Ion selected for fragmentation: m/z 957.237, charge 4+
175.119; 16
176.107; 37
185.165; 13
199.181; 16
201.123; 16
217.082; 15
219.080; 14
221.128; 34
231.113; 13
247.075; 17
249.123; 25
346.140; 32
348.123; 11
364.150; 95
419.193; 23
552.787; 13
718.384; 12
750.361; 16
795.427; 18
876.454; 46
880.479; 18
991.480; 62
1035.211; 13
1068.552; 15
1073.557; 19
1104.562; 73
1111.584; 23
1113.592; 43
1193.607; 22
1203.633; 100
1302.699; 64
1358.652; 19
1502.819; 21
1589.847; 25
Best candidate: FTDMIDGQTITRQTDELTGLSSLVVLDSAERTAGGK
Confidence in the match: fairly high, 90%
Modified residues: none | Elemental formula: C161H269N45O60S | Calculated mass: 3824.9102 Da | Cleavages seen: 13 of 35 | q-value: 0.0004 | Protein match: DNA-directed RNA polymerase subunit beta' (rpoC, P0A8T8) | Order not shown by the fragments: F1-T2, M4-I5, G7-T18, G19-L20, S22-L23, S28-A29, E30-K36
Peak assignments:
- 201.123: int(LS)
- 217.082: int(TD)
- 219.080: int(DM-28)
- 221.128: a2
- 231.113: b2-18
- 247.075: int(DM)
- 249.123: b2
- 346.140: b3-18
- 348.123: int(TDM)
- 364.150: b3
- 552.787: y11(2+)
- 718.384: y7
- 795.427: y16(2+)
- 876.454: y9
- 880.479: y18(2+)
- 991.480: y10
- 1035.211: y30(3+)
- 1073.557: y31(3+)
- 1104.562: y11
- 1203.633: y12
- 1302.699: y13
- 1502.819: y15
- 1589.847: y16

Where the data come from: Sample organism: Escherichia coli. Enzyme: trypsin. Note that the instrument was Orbitrap Fusion Lumos.